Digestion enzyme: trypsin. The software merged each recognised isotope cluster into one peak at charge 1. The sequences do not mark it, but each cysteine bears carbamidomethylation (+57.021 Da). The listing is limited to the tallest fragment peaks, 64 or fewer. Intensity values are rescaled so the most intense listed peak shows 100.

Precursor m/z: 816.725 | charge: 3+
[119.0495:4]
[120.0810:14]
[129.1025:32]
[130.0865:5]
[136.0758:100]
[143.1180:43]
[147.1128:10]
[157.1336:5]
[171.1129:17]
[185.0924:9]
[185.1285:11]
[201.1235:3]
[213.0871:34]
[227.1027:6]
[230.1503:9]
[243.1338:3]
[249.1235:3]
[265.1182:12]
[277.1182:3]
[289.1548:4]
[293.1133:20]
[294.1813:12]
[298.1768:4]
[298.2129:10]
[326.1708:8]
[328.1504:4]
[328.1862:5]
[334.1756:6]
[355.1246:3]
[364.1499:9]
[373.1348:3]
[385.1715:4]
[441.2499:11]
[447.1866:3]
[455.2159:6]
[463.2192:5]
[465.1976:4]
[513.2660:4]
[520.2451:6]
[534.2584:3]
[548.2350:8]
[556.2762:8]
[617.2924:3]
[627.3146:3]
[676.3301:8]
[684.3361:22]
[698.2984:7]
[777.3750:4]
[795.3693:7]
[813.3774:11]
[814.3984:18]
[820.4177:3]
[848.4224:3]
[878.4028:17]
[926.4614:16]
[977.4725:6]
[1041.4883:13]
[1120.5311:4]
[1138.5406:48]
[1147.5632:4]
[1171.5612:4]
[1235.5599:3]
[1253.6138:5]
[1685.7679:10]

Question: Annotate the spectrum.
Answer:
  147.1128 y1 +K
  294.1813 y2 +F
  441.2499 y3 +F
  556.2762 y4 +D
  627.3146 y5 +A
  684.3361 y6 +G
  813.3774 y7 +E
  926.4614 y8 +I
  1041.4883 y9 +D
  1138.5406 y10 +P
  1685.7679 y15
  171.1129 b2 +AV
  334.1756 b3 +Y
  463.2192 b4 +E
  534.2584 b5 +A
  1147.5632 b11
  129.1025 y1-H2O
  130.0865 y1-NH3
  795.3693 y7-H2O
  1120.5311 y10-H2O
  617.2924 b6-H2O
  143.1180 a2
  185.0924 internal-PD-CO
  213.0871 internal-PD
  227.1027 internal-PE
  230.1503 internal-TK
  243.1338 internal-IE
  265.1182 internal-YE-CO
  293.1133 internal-YE
  326.1708 internal-PDI
  328.1504 internal-PET
  364.1499 internal-YEA
  373.1348 internal-EGAD
  385.1715 internal-PETG
  455.2159 internal-PDIE
  465.1976 internal-YEAT
  548.2350 internal-PETGY
  120.0810 imm F
  136.0758 imm Y

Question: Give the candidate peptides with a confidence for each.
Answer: AVYEATKPETGYPDIEGADFFK
Chance of being right: 99%

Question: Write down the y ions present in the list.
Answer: y1, y2, y3, y4, y5, y6, y7, y8, y9, y10 and y15.

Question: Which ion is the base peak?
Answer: The peak at m/z 136.0758 is assigned to imm Y, which represents the immonium ion of tyrosine.